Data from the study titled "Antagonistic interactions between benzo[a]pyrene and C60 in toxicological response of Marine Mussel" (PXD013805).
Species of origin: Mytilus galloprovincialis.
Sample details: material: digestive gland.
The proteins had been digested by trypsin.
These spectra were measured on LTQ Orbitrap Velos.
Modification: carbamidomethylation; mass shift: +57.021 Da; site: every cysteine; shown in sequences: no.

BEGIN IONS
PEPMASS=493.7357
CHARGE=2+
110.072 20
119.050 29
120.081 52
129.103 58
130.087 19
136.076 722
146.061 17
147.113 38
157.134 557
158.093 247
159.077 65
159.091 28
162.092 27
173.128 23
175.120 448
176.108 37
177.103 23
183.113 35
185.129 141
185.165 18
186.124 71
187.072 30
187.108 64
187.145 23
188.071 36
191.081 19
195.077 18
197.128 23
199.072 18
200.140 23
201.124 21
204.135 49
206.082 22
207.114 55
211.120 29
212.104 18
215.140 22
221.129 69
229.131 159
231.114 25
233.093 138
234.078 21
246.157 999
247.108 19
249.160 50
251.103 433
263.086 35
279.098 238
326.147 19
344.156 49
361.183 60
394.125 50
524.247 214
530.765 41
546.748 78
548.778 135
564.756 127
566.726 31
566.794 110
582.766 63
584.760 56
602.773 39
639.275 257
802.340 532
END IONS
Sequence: ALYDYDAR
Est. probability: 99%
Modified residues: none
Precursor error: +6.4 ppm
Explained intensity: 72%
Bonds covered: 6 of 7
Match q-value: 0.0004
Source protein: Uncharacterized protein (MGAL_10B078685, A0A8B6CQW2)
Location: 63-70
Taxon: Mytilus galloprovincialis
Residues the ladder does not order: A1-L2
Assigned peaks:
- y2+, 246.157
- imm. Y, 136.076
- a2+, 157.134
- y6+, 802.340
- y1+, 175.120
- YD-CO internal, 251.103
- y5+, 639.275
- y1-NH3+, 158.093
- YD internal, 279.098
- y4+, 524.247
- y2-NH3+, 229.131
- b2+, 185.129
- DA-CO internal, 159.077
- y3+, 361.183
- DYD internal, 394.125
- y3-NH3+, 344.156
- DA internal, 187.072